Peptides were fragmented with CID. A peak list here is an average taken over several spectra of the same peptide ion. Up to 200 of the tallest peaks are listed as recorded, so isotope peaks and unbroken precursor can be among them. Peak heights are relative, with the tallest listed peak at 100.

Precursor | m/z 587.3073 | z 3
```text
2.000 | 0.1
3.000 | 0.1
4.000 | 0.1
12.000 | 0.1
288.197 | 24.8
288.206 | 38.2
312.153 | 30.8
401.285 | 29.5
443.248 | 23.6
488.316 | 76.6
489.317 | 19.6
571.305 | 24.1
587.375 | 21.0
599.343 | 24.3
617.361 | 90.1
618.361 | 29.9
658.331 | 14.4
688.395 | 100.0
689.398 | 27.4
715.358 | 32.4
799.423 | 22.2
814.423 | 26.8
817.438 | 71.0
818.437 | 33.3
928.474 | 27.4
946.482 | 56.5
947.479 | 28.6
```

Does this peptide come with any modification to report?
Negative.

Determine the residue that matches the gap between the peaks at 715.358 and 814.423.
The match is valine (V): gap 99.065, residue mass 99.068.

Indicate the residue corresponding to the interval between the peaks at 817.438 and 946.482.
The residue mass of glutamate (E) is 129.043, which matches the gap of 129.044.

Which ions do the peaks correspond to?
288.21 y2 | 401.29 y3 | 488.32 y4 | 617.36 y5 | 688.40 y6 | 817.44 y7 | 946.48 y8 | 443.25 b4 | 571.31 b5 | 658.33 b6 | 715.36 b7 | 814.42 b8 | 599.34 y5-H2O | 799.42 y7-H2O | 928.47 y8-H2O | 312.15 b3-H2O | 489.32 y4 M+1 | 618.36 y5 M+1 | 689.40 y6 M+1 | 818.44 y7 M+1 | 947.48 y8 M+1

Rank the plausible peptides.
  LSEIQSGVEEAESLIR | confident

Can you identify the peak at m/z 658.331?
The peak at m/z 658.331 is b6: the first 6 residues (LSEIQS), charge 1+.

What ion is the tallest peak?
The peak at m/z 688.395 is y6: the last 6 residues (AESLIR), charge 1+.

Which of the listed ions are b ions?
b4, b5, b6, b7 and b8.

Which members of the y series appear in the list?
y2, y3, y4, y5, y6, y7 and y8.